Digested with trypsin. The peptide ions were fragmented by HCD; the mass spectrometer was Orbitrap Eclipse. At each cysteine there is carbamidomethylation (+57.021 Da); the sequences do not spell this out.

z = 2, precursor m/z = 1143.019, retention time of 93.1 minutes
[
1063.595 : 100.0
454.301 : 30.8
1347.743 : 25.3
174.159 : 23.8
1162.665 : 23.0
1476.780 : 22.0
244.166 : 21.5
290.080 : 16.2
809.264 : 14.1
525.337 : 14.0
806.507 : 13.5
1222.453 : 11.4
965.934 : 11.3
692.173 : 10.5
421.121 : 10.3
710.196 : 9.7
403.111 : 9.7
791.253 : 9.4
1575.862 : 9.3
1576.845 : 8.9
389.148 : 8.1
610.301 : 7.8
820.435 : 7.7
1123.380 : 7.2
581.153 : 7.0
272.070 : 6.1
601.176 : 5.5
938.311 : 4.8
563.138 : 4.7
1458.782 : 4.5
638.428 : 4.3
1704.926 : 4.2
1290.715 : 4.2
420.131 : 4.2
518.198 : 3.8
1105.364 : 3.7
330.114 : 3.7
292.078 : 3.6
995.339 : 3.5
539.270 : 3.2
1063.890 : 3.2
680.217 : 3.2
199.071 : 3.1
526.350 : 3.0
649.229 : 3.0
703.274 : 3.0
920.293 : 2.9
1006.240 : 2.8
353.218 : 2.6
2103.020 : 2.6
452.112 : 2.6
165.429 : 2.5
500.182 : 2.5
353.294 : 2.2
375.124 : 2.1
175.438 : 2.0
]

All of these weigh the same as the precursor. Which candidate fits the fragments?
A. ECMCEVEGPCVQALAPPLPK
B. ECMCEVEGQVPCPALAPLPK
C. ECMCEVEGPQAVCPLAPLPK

B (ECMCEVEGQVPCPALAPLPK). The b and y ion matches total 15 for A, 21 for B and 16 for C.

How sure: 99%
Annotated peaks:
| m/z | ion |
|---|---|
| 244.166 | y2+ |
| 454.301 | y4+ |
| 525.337 | y5+ |
| 638.428 | y6+ |
| 806.507 | y8+ |
| 1063.595 | y10+ |
| 1162.665 | y11+ |
| 1290.715 | y12+ |
| 1347.743 | y13+ |
| 1476.780 | y14+ |
| 1575.862 | y15+ |
| 1704.926 | y16+ |
| 290.080 | b2+ |
| 421.121 | b3+ |
| 581.153 | b4+ |
| 710.196 | b5+ |
| 809.264 | b6+ |
| 938.311 | b7+ |
| 995.339 | b8+ |
| 1123.380 | b9+ |
| 1222.453 | b10+ |
| 1458.782 | y14-H2O+ |
| 272.070 | b2-H2O+ |
| 403.111 | b3-H2O+ |
| 563.138 | b4-H2O+ |
| 692.173 | b5-H2O+ |
| 791.253 | b6-H2O+ |
| 920.293 | b7-H2O+ |
| 1105.364 | b9-H2O+ |
| 292.078 | internal CM |
| 353.218 | internal PALA |
| 389.148 | internal CEV |
| 452.112 | internal CMC |
| 610.301 | internal PCPALA |